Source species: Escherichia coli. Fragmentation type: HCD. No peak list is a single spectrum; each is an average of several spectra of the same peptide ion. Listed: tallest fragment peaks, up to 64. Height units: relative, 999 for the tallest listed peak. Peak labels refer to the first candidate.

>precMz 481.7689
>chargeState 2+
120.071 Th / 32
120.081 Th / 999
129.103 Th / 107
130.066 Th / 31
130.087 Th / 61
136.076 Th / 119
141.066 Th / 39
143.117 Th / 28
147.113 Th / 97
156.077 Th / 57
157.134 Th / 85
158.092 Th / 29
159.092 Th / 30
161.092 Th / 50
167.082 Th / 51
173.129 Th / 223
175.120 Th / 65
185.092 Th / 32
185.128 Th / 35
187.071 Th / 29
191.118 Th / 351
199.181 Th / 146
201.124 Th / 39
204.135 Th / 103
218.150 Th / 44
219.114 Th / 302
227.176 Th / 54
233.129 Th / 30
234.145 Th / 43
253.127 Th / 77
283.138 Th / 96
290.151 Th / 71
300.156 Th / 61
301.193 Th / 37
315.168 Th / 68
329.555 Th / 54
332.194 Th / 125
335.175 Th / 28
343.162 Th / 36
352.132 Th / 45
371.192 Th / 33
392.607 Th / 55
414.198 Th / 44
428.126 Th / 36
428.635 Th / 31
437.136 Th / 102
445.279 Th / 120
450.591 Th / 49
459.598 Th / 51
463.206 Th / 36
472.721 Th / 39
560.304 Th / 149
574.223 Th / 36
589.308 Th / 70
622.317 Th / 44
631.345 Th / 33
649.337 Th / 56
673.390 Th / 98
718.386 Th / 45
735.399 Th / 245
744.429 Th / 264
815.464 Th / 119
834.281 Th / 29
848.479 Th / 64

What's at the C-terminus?
Lysine (K).

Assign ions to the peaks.
y1+ +K at 147.113 | y2+ +A at 218.150 | y3+ +N at 332.194 | y4+ +I at 445.279 | y5+ +D at 560.304 | y6+ +L at 673.390 | y7+ +A at 744.429 | y8+ +A at 815.464 | b2+ +FA at 219.114 | b3+ +A at 290.151 | b6+ +LDI at 631.345 | y1-H2O+ at 129.103 | y1-NH3+ at 130.087 | y2-NH3+ at 201.124 | y3-NH3+ at 315.168 | a2+ at 191.118 | internal AL-CO at 157.134 | internal AL at 185.128 | internal ALD at 300.156 | internal DIN at 343.162 | internal AALD at 371.192 | internal DINA at 414.198 | imm F at 120.081

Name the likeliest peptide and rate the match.
FAALDINAK (prob. 0.99)

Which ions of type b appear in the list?
b2, b3 and b6.

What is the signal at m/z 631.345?
m/z 631.345 is assigned as b6+, that is, the first 6 residues (FAALDI), charge 1+.

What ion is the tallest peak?
The peak at m/z 120.081 comes from imm F, that is, the immonium ion of phenylalanine.